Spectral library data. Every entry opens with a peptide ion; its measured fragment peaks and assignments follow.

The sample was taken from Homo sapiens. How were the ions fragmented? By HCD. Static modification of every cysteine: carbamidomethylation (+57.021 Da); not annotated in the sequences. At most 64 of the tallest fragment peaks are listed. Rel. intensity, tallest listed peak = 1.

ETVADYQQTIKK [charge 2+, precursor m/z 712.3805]
	[129.095, 0.06]
	[129.103, 1.00] y1-H2O
	[130.086, 0.09] y1-NH3
	[136.076, 0.45] Y immonium
	[140.071, 0.15]
	[147.113, 0.26] y1
	[167.082, 0.05]
	[173.129, 0.10] internal TV-CO
	[175.563, 0.06]
	[185.093, 0.16]
	[195.077, 0.35]
	[197.165, 0.17]
	[201.124, 0.07] internal TV
	[203.103, 0.13] a2
	[204.135, 0.17]
	[213.088, 0.71] b2-H2O
	[214.194, 0.08]
	[231.099, 0.16] b2
	[249.160, 0.17]
	[251.103, 0.12]
	[257.125, 0.07] internal QQ
	[266.151, 0.29]
	[275.208, 0.29] y2
	[286.141, 0.11] internal VAD
	[292.130, 0.09] internal YQ
	[294.146, 0.47]
	[294.953, 0.07]
	[302.135, 0.12]
	[312.156, 0.72] b3-H2O
	[319.163, 0.13]
	[341.147, 0.10]
	[342.203, 0.08]
	[353.224, 0.07]
	[358.165, 0.30]
	[383.196, 0.13] b4-H2O
	[414.682, 0.07]
	[434.189, 0.14]
	[455.262, 0.10]
	[468.285, 0.08]
	[471.245, 0.14]
	[489.340, 0.16] y4
	[498.222, 0.52] b5-H2O
	[512.281, 0.11] y8^2+
	[547.272, 0.11]
	[547.799, 0.13] y9^2+
	[547.961, 0.08]
	[581.341, 0.17]
	[599.338, 0.10]
	[600.380, 0.10] y5-NH3
	[617.399, 0.15] y5
	[684.429, 0.35]
	[694.422, 0.09]
	[703.368, 0.37] precursor-H2O^2+
	[728.439, 0.13] y6-NH3
	[731.334, 0.11]
	[745.460, 0.27] y6
	[903.439, 0.12]
	[908.519, 0.60] y7
	[1018.471, 0.37]
	[1019.452, 0.22] b9-NH3
	[1023.552, 0.79] y8
	[1076.561, 0.12] y9-H2O
	[1094.591, 0.94] y9
Confidence: 0.99

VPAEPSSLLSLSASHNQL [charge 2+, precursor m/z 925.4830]
	[110.071, 0.15] H immonium
	[169.097, 0.22]
	[169.133, 0.20] a2
	[175.118, 0.16]
	[183.149, 0.26]
	[197.128, 0.33] b2
	[211.144, 0.25]
	[221.103, 0.15]
	[231.096, 0.12]
	[241.081, 0.14]
	[243.134, 0.15] y2-NH3
	[249.098, 0.45]
	[253.130, 0.16]
	[268.165, 0.26] b3
	[298.139, 0.86] internal PAE
	[324.227, 0.13]
	[346.150, 0.17]
	[359.202, 0.27]
	[369.213, 0.36] a4
	[370.123, 0.16]
	[397.207, 1.00] b4
	[416.261, 0.17]
	[431.240, 0.29]
	[439.255, 0.20]
	[459.234, 0.64]
	[511.262, 0.16] y4
	[531.289, 0.28]
	[572.318, 0.21]
	[598.293, 0.26] y5
	[603.326, 0.24]
	[644.373, 0.32]
	[669.330, 0.19] y6
	[687.347, 0.29]
	[706.332, 0.24]
	[727.382, 0.20] y14^2+
	[756.361, 0.42] y7
	[757.466, 0.36]
	[795.903, 0.20] b16^2+
	[796.414, 0.23]
	[801.384, 0.39]
	[851.421, 0.12]
	[859.940, 0.13] b17^2+
	[860.432, 0.17]
	[869.451, 0.22] y8
	[875.940, 0.38] y17^2+
	[876.452, 0.39]
	[886.501, 0.31]
	[892.396, 0.39]
	[916.437, 0.19]
	[916.973, 0.33] precursor-NH3^2+
	[956.480, 0.45] y9
	[999.579, 0.13]
	[1007.422, 0.43]
	[1069.558, 0.32] y10
	[1117.567, 0.13]
	[1163.509, 0.51]
	[1278.533, 0.41]
	[1322.676, 0.14]
	[1386.711, 0.79]
	[1391.628, 0.37]
	[1436.729, 0.19] y14-NH3
	[1453.764, 0.93] y14
	[1601.761, 0.13]
	[1653.843, 0.14] y16
Confidence: 0.99